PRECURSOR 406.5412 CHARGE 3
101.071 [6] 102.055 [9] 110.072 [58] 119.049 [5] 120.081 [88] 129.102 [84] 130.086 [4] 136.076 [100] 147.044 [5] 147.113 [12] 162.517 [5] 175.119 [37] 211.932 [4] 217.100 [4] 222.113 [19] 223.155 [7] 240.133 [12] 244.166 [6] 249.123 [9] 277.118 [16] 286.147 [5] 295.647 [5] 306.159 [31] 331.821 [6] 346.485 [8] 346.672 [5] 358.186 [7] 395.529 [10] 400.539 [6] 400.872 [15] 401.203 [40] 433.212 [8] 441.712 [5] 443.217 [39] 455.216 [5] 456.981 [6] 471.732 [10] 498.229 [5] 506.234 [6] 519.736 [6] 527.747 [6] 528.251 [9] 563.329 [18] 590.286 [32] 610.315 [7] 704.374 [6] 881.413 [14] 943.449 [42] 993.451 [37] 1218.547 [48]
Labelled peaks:
175.119 → y1
306.159 → y2
443.217 → y3
222.113 → y3++
590.286 → y4
295.647 → y4++
943.449 → y7-NH3
471.732 → y7-H2O++
240.133 → b2-H2O
249.123 → b4-H2O++
610.315 → b5-H2O
102.055 → a1
400.539 → precursor-H2O+++
101.071 → imm. Q
110.072 → imm. H
120.081 → imm. F
Best candidate: EKQELFHMR (probable, 95%)
Theoretical neutral mass: 1216.6023 Da; Precursor error: -0.4 ppm; Matched intensity: 44%; Backbone bonds with an ion: 4 of 8; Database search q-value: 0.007; Species: Drosophila melanogaster; Precursor neutral mass: 1216.602 Da; Residues the ladder does not order: E1-L5

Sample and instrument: Organism(s): Drosophila melanogaster. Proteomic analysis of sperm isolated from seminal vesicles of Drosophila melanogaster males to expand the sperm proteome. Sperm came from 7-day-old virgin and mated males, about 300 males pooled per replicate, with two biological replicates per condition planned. Sample conditions: strain: w1118; material: sperm from seminal vesicles; time: 7 days old; medium: cornmeal medium. The sample was digested using trypsin. Spectrometer: Q Exactive.